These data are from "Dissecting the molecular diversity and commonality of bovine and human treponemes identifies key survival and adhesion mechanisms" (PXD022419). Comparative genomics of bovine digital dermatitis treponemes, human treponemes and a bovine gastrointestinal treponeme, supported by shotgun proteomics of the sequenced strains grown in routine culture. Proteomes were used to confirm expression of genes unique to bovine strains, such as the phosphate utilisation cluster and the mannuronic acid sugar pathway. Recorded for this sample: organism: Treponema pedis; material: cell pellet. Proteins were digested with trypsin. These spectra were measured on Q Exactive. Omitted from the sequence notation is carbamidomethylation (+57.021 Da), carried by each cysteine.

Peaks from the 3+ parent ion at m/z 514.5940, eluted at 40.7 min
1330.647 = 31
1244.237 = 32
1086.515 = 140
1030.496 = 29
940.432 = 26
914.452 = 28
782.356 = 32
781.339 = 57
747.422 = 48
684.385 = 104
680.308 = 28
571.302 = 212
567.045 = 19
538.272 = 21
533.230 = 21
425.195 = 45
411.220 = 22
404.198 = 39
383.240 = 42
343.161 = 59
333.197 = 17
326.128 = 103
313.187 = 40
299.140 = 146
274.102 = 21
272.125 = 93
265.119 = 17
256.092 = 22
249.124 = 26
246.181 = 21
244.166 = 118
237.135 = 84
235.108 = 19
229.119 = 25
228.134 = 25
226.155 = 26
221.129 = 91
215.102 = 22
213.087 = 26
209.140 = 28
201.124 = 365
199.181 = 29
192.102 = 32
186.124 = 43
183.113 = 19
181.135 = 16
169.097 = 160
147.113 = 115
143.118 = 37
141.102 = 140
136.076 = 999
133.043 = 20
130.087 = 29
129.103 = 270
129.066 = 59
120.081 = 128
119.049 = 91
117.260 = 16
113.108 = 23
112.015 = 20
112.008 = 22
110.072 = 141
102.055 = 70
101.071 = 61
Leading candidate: AGVDIGDTEIGMHVK
Confidence: almost certain, 99%
Modified residues: none | Elemental formula: C65H108N18O23S | Calculated mass: 1540.7555 Da | Precursor mass error: +3.0 ppm | Intensity explained: 33% | Source protein: UPF0340 protein TPE_2098 (TPE_2098, S5ZPP3) | Residues: 136-150 | Residues the ladder does not order: A1-G2, G6-E9, G11-M12
Interpreted peaks:
1330.647 = 31 [?]
1244.237 = 32 [?]
1086.515 = 140 [y10]
1030.496 = 29 [?]
940.432 = 26 [?]
914.452 = 28 [?]
782.356 = 32 [?]
781.339 = 57 [?]
747.422 = 48 [?]
684.385 = 104 [y6]
680.308 = 28 [?]
571.302 = 212 [y5]
567.045 = 19 [?]
538.272 = 21 [?]
533.230 = 21 [?]
425.195 = 45 [internal GMHV]
411.220 = 22 [?]
404.198 = 39 [?]
383.240 = 42 [y3]
343.161 = 59 [b4]
333.197 = 17 [?]
326.128 = 103 [internal GMH]
313.187 = 40 [?]
299.140 = 146 [?]
274.102 = 21 [internal GDT]
272.125 = 93 [internal GVD]
265.119 = 17 [?]
256.092 = 22 [internal GDT-18]
249.124 = 26 [?]
246.181 = 21 [y2]
244.166 = 118 [?]
237.135 = 84 [?]
235.108 = 19 [?]
229.119 = 25 [?]
228.134 = 25 [b3]
226.155 = 26 [?]
221.129 = 91 [?]
215.102 = 22 [?]
213.087 = 26 [?]
209.140 = 28 [?]
201.124 = 365 [?]
199.181 = 29 [?]
192.102 = 32 [?]
186.124 = 43 [?]
183.113 = 19 [?]
181.135 = 16 [?]
169.097 = 160 [?]
147.113 = 115 [y1]
143.118 = 37 [?]
141.102 = 140 [?]
136.076 = 999 [?]
133.043 = 20 [?]
130.087 = 29 [y1-17]
129.103 = 270 [y1-18]
129.066 = 59 [b2]
120.081 = 128 [?]
119.049 = 91 [?]
117.260 = 16 [?]
113.108 = 23 [?]
112.015 = 20 [?]
112.008 = 22 [?]
110.072 = 141 [Imm-H]
102.055 = 70 [Imm-E]
101.071 = 61 [a2]